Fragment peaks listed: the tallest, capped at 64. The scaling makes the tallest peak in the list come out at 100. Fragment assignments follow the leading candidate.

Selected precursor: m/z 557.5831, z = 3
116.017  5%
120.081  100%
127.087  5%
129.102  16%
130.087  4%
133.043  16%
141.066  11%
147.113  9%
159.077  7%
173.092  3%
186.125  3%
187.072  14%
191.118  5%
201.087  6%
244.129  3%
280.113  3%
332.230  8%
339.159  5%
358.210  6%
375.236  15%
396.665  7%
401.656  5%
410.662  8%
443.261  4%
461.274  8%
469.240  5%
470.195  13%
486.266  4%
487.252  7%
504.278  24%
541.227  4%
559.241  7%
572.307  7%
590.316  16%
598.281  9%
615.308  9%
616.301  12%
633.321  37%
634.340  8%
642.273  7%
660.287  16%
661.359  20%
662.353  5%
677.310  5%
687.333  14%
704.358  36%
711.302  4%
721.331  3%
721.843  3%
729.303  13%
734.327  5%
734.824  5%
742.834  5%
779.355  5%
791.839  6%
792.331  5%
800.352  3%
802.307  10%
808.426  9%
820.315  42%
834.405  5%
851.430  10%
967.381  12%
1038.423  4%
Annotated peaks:
- imm(F), 120.081
- b7+, 820.315
- y5+, 633.321
- y6+, 704.358
- y4+, 504.278
- imm(C(cam)), 133.043
- b6+, 660.287
- y1-H2O+, 129.102
- y3+, 375.236
- y6-NH3+, 687.333
- b2+, 187.072
- b8+, 967.381
- y5-NH3+, 616.301
- b7-H2O+, 802.307
- y7+, 851.430
- y5-H2O+, 615.308
- y1+, 147.113
- b7++, 410.662
- b6-H2O+, 642.273
- b5+, 559.241
- a2+, 159.077
- y4-NH3+, 487.252
- y3-NH3+, 358.210
- internal-AE, 201.087
- y13-NH3++, 791.839
- y7-NH3+, 834.405
- y12++, 742.834
- b7-H2O++, 401.656
- y12-NH3++ M+1, 734.824
- y12-NH3++, 734.327
- y1-NH3+, 130.087
- b9+, 1038.423
- y4-H2O+, 486.266
- b5-H2O+, 541.227
- y4-NH3++, 244.129
- internal-AE-CO, 173.092
- y13++, 800.352
Leading candidate: ADDKETC(+57.02)FAEEGK(+43.01)K, probability 90%
Calculated mass: 1669.7254 Da; Matched intensity: 72%; Bonds covered: 10 of 13; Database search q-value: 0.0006; Taxon: Homo sapiens; Residues whose order the peaks leave open: D3-E5, G12-K13

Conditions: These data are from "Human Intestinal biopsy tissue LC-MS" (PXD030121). In terms of species, the sample is from Homo sapiens. Conditions of this sample: material: colon biopsy tissue; clinical group: severe ulcerative colitis; treatment: none (no infliximab history). The digestion used trypsin. Fragmentation: HCD; instrument: Orbitrap Exploris 480.